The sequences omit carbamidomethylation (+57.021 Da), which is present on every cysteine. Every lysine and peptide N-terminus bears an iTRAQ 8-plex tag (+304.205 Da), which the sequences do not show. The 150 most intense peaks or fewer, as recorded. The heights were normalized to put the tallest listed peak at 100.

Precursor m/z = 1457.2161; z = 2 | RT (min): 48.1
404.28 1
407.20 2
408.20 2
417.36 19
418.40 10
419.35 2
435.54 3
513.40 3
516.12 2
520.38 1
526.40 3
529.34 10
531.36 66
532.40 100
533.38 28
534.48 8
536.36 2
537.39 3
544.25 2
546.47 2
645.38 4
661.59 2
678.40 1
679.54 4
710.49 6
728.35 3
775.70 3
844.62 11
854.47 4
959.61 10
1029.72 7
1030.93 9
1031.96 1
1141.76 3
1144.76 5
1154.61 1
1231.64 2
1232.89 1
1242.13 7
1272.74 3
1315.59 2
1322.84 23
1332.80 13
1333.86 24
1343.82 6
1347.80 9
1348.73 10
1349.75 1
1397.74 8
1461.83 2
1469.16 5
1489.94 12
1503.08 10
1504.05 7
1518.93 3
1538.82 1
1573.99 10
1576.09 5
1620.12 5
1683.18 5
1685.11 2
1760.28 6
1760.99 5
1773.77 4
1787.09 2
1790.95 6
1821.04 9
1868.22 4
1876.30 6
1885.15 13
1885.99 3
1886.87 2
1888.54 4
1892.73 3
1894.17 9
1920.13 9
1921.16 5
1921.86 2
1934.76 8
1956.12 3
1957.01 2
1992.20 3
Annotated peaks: 417.36 -> y3 +ELR, 531.36 -> y4 +N, 844.62 -> y7 +VLT, 1029.72 -> y9 +AN, 1144.76 -> y10 +D, 1332.80 -> y12 +TS, 1503.08 -> y14 +GI, 1573.99 -> y15 +A, 1920.13 -> y18 +CSV, 532.40 -> b2 +LN, 1154.61 -> b7, 1885.15 -> b15, 1956.12 -> b16 +A, 513.40 -> y4-H2O, 1322.84 -> b9-H2O, 533.38 -> b2 M+1, 1504.05 -> y14 M+1, 1885.99 -> b15 M+1, 1921.16 -> y18 M+1, 1957.01 -> b16 M+1
Plausible peptides:
#1 LNEDM[Oxidation]ACSVAGITSDANVLTNELR | very strong, 99%
Elemental formula: C112[13C]7H201N34[15N]O45S2
Mass error: +0.5 ppm
Share of listed intensity explained: 54%
Cleavages seen: 12 of 23
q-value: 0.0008
Source protein: Proteasome subunit alpha type-4 (Psma4, P21670)
Residues: 68-91

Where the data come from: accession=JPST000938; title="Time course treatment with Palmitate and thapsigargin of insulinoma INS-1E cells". Origin (species): Rattus rattus. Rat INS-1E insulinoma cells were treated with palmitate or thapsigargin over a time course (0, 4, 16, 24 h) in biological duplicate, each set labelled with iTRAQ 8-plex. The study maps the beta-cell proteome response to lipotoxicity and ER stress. Sample details: material: INS-1E insulinoma cells; strain: INS-1E. Enzymatic digestion was performed using trypsin. Note that the data were acquired on LTQ Orbitrap Velos with CID fragmentation. Fragment tolerance: 0.5 m/z.